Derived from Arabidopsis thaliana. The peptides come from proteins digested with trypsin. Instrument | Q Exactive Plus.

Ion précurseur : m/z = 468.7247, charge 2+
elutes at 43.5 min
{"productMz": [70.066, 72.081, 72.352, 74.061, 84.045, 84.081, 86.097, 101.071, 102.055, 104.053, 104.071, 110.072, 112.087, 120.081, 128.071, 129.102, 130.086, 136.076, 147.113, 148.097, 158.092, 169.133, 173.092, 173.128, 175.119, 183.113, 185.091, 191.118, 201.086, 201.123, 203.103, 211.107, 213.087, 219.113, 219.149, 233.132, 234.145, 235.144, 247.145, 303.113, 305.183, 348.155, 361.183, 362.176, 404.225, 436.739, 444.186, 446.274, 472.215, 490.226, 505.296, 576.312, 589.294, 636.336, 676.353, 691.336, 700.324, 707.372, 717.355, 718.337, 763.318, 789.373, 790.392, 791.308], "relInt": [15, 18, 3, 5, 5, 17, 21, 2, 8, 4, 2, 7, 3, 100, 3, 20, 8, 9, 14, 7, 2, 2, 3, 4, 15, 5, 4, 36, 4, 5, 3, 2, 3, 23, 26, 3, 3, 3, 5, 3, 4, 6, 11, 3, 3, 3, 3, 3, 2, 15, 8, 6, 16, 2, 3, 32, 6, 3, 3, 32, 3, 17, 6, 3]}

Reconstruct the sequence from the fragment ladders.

Precursor: m/z 468.7247; charge: 2+; neutral mass: 935.435 Da.

The y series goes from the C-terminus, and its starting value is water plus a proton (19.018):
y1 175.119: +156.101 = R
y? 361.183: +186.064 = a gap, perhaps W, or A + D, or E + G
y? 490.226: +129.043 = E
y? 589.294: +99.068 = V
y? 718.337: +129.043 = E
y? 789.373: +71.036 = A
Remainder from the last y ion to MH+: 147.07 = F

With a proton (1.007) as the starting point, the b ladder from the N-terminus reads:
b2 219.113: +218.106 = a gap, perhaps A + F
b3 348.155: +129.042 = E

Reading, N- to C-terminus: FAEVE{186.064}R (unresolved stretches are given as masses).

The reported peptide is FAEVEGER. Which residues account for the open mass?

Gap 186.064 -> GE (186.064)
Peptide mass: 935.435 Da (calculated).

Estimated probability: 0.99
Peak annotations:
mz,ion
72.081,imm V
84.045,imm E-H2O
102.055,imm E
112.087,imm R-NH3
120.081,imm F
158.092,y1-NH3
173.092,int AE-CO
175.119,y1
191.118,a2
201.086,int AE
219.113,b2
348.155,b3
361.183,y3
472.215,y4-H2O
490.226,y4
589.294,y5
700.324,y6-H2O
718.337,y6
789.373,y7